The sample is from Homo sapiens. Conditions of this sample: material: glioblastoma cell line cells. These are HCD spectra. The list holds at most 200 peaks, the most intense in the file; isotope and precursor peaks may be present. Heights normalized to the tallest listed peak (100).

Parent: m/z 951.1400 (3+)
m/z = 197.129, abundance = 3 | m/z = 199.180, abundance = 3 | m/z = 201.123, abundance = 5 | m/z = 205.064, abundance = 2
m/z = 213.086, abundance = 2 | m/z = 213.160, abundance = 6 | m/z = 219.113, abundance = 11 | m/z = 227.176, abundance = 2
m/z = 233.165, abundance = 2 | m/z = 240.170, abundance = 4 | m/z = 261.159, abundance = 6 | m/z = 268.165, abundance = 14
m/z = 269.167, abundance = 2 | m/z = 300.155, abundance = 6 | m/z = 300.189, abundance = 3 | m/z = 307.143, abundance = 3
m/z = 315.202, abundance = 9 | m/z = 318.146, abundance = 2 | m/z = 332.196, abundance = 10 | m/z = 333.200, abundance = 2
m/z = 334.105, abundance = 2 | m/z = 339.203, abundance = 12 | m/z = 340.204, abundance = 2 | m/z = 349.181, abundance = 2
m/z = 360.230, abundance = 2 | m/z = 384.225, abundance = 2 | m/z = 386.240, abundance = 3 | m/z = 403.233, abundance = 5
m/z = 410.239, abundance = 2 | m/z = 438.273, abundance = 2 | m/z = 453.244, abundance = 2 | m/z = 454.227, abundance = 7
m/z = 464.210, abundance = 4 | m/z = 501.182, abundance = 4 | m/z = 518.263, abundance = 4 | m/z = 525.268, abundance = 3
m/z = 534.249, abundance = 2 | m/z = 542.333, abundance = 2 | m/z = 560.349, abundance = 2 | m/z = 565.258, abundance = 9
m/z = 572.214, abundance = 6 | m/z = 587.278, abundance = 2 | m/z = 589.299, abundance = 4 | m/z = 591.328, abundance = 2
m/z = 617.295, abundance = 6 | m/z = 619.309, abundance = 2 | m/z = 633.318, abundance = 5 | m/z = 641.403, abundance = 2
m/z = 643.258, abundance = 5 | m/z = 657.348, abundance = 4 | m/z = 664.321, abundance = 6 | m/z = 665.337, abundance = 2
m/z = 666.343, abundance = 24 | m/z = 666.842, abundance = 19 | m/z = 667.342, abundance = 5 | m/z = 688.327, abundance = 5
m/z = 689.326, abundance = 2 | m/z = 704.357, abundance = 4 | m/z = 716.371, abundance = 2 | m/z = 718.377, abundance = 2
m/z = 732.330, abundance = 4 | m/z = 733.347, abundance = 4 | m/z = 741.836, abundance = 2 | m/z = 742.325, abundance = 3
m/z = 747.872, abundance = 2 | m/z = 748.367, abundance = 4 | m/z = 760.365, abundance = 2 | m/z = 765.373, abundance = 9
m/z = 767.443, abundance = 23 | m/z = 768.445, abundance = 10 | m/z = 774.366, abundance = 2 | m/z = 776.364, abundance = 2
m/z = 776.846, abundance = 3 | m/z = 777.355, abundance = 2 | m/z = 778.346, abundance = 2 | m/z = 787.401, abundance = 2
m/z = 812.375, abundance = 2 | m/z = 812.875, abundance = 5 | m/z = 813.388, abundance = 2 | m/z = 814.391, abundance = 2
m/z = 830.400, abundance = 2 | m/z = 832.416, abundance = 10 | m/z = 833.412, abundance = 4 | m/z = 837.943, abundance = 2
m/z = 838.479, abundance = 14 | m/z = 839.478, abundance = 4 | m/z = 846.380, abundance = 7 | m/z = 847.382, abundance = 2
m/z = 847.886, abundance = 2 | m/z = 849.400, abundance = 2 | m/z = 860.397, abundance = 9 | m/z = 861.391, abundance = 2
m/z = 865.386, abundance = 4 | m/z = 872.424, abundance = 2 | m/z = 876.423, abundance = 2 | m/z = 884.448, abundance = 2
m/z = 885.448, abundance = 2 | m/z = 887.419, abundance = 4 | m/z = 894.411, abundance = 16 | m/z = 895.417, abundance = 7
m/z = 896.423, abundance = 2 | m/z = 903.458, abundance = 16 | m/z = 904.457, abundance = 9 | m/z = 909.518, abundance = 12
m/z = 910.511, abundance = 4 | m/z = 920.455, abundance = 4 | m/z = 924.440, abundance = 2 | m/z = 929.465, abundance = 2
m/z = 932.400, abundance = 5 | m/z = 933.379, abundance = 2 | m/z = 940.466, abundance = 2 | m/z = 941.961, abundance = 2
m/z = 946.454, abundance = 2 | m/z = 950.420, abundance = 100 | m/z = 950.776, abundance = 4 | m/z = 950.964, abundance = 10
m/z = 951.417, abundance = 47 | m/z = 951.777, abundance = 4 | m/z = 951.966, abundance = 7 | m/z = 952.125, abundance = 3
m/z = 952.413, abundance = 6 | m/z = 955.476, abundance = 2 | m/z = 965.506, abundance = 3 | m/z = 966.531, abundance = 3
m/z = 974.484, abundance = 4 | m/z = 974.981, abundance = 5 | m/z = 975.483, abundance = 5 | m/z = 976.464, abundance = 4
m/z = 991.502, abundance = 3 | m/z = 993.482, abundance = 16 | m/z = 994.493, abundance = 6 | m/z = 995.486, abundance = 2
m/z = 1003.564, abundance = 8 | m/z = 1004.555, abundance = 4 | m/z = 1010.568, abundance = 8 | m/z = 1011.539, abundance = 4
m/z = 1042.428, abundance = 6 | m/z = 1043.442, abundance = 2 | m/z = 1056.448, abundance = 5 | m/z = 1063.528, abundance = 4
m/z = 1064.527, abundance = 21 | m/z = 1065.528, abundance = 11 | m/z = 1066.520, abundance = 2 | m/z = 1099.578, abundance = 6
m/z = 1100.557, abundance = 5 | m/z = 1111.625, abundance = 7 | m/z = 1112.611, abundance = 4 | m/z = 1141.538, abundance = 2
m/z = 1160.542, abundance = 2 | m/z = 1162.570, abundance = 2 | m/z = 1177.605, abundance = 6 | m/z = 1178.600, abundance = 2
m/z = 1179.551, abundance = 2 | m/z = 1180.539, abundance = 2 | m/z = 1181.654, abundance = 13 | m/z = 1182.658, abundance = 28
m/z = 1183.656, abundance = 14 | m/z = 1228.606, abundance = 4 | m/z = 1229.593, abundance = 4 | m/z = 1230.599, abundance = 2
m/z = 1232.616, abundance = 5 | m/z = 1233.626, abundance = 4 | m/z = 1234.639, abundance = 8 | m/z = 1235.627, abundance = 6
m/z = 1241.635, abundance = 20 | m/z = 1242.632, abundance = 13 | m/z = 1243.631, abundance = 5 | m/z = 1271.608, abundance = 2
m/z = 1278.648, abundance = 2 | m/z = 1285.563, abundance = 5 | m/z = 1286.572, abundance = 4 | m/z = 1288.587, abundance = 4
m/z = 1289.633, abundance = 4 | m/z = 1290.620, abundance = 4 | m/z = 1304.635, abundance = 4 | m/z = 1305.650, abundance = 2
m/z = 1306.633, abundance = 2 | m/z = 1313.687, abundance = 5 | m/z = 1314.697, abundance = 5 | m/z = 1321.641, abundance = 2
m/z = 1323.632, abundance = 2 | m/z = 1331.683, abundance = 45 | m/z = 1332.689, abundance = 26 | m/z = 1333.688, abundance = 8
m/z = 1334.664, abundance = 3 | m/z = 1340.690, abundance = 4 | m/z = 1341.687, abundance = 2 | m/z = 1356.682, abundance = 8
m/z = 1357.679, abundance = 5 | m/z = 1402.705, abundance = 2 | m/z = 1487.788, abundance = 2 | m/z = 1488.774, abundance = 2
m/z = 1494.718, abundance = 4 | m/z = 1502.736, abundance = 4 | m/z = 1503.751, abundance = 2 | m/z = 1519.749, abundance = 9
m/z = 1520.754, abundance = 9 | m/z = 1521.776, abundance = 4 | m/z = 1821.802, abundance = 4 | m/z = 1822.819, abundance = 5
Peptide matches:
#1 VSGELFAQAPVEQYPGIAVETVTDSSR via the M+1 peak (moderate, 80%)
#2 VSGELFAQAPVEQ[Deamidated]YPGIAVETVTDSSR (very weak, 10%)
Protein match: Adaptin ear-binding coat-associated protein 1 (NECAP1, Q8NC96) | Location: 64-90 | Neutral mass: 2850.398 Da (M+1 peak)
Identified fragments, taking the likeliest candidate: 349.181 y3 +SSR, 464.210 y4 +D, 565.258 y5 +T, 664.321 y6 +V, 765.373 y7 +T, 894.411 y8 +E, 993.482 y9 +V, 1064.527 y10 +A, 1177.605 y11 +I, 589.299 y11^2, 1234.639 y12 +G, 1331.683 y13 +P, 666.343 y13^2, 1494.718 y14 +Y, 747.872 y14^2, 876.423 y16^2 +EQ, 974.484 y18^2 +PV, 633.318 b6, 704.357 b7 +A, 832.416 b8 +Q, 903.458 b9 +A, 1099.578 b11 +PV, 1228.606 b12 +E, 1356.682 b13 +Q, 1519.749 b14 +Y, 976.464 y9-NH3, 1313.687 y13-H2O, 657.348 y13-H2O^2, 1100.557 y21-H2O^2, 1323.632 y25-H2O^2, 885.448 b9-H2O, 1502.736 b14-NH3, 268.165 int(APV), 300.155 int(GEL), 318.146 int(YPG), 332.196 int(LFA), 339.203 int(PGIA), 438.273 int(PGIAV), 454.227 int(PVEQ), 617.295 int(PVEQY), 269.167 int(APV) isotope, 333.200 int(LFA) isotope, 340.204 int(PGIA) isotope, 666.842 y13^2 isotope, 667.342 y13^2 2nd isotope, 748.367 y14^2 isotope, 833.412 b8 isotope, 895.417 y8 isotope, 896.423 y8 2nd isotope, 904.457 b9 isotope, 974.981 y18^2 isotope, 975.483 y18^2 2nd isotope, 994.493 y9 isotope, 1065.528 y10 isotope, 1178.600 y11 isotope, 1314.697 y13-H2O isotope, 1332.689 y13 isotope, 1333.688 y13 2nd isotope, 1357.679 b13 isotope, 1503.751 b14-NH3 isotope, 1520.754 b14 isotope